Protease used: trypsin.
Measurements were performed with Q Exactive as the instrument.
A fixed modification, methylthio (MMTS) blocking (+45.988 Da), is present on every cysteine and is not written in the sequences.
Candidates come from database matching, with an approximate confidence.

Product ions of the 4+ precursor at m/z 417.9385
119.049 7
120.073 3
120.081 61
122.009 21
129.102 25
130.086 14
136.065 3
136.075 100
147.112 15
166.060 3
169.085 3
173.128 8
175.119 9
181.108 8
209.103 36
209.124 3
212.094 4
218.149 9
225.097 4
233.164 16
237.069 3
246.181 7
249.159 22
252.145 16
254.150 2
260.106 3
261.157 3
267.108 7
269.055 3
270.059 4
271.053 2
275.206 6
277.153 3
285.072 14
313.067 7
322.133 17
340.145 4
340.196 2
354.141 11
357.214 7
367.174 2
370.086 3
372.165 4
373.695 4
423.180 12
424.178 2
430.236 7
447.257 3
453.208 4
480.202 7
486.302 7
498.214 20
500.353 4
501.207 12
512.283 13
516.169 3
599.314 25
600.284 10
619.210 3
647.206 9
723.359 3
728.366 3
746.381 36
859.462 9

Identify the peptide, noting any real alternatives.
HAMTGCYLFSHEVK - near certain, 99%

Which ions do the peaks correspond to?
136.075: imm Y; 120.081: imm F; 746.381: y6; 209.103: b2; 129.102: y1-H2O; 599.314: y5; 249.159: internal YL-CO; 498.214: b5; 322.133: b3-H2O; 233.164: internal LF-CO; 147.112: y1; 130.086: y1-NH3; 285.072: internal CY-CO; 512.283: y4; 423.180: b4-H2O; 501.207: internal FSHE; 354.141: internal SHE; 647.206: b6; 859.462: y7; 181.108: a2; 357.214: y3-H2O; 430.236: y7 2+; 246.181: y2; 313.067: internal CY; 480.202: b5-H2O; 267.108: internal HE; 373.695: y6 2+; 453.208: internal SHEV; 340.145: b3; 225.097: internal SH; 372.165: internal FSH; 212.094: b4-H2O 2+; 261.157: internal LF; 728.366: y6-H2O; 277.153: internal YL; 619.210: a6; 370.086: internal GCY

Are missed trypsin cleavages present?
No site was missed.

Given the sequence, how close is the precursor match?
By calculation the m/z is 417.9387, which means an error of -0.6 ppm.

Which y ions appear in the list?
y1, y2, y4, y5, y6 and y7.

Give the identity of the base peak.
m/z: 136.075 | Ion: imm Y | Description: the immonium ion of tyrosine